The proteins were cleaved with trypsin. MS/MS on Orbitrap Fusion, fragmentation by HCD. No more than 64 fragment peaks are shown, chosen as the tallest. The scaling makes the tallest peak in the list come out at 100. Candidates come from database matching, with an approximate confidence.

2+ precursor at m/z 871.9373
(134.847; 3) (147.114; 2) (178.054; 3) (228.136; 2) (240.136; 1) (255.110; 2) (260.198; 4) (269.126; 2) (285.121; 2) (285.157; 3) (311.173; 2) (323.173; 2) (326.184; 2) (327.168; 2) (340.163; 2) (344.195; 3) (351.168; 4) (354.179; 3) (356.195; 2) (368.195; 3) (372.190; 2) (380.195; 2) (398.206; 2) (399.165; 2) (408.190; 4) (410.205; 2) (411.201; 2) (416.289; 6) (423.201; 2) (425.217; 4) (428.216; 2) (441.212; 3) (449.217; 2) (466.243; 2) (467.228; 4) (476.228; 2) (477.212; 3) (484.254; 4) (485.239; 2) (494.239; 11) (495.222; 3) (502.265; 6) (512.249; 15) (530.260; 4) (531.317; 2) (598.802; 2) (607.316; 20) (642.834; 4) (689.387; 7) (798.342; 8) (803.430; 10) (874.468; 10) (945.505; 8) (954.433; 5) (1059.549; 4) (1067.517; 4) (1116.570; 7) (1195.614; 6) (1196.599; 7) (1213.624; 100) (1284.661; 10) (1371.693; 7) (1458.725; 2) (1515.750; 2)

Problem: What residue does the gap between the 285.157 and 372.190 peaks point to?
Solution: That is a gap of 87.033, so it matches serine (S) (residue mass 87.032).

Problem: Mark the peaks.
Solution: y_1+ 147.114; b_3+ 228.136; y_2+ 260.198; internal-PGN 269.126; b_4+ 285.157; internal-APGN 340.163; a_5+ 344.195; b_5-H2O+ 354.179; b_5+ 372.190; internal-PGNAA 411.201; y_4+ 416.289; b_6-H2O+ 441.212; a_7+ 502.265; b_7-H2O+ 512.249; b_7+ 530.260; y_5+ 531.317; y_13-NH3++ 598.802; y_13++ 607.316; y_14++ 642.834; y_7+ 689.387; y_8+ 803.430; y_9+ 874.468; y_10+ 945.505; y_11+ 1059.549; y_12+ 1116.570; y_13-H2O+ 1195.614; y_13-NH3+ 1196.599; y_13+ 1213.624; y_14+ 1284.661; y_15+ 1371.693; y_16+ 1458.725; y_17+ 1515.750

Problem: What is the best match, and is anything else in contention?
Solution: GGLGSSAPGNAANGTDGVLK
P(correct): 0.99

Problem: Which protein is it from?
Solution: S-layer protein (KsCSTR_09970, A0A6G7GLF5, Kuenenia stuttgartiensis), residues 142 to 161.

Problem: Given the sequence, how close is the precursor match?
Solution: theoretical_mz=871.9370; error=+0.3 ppm.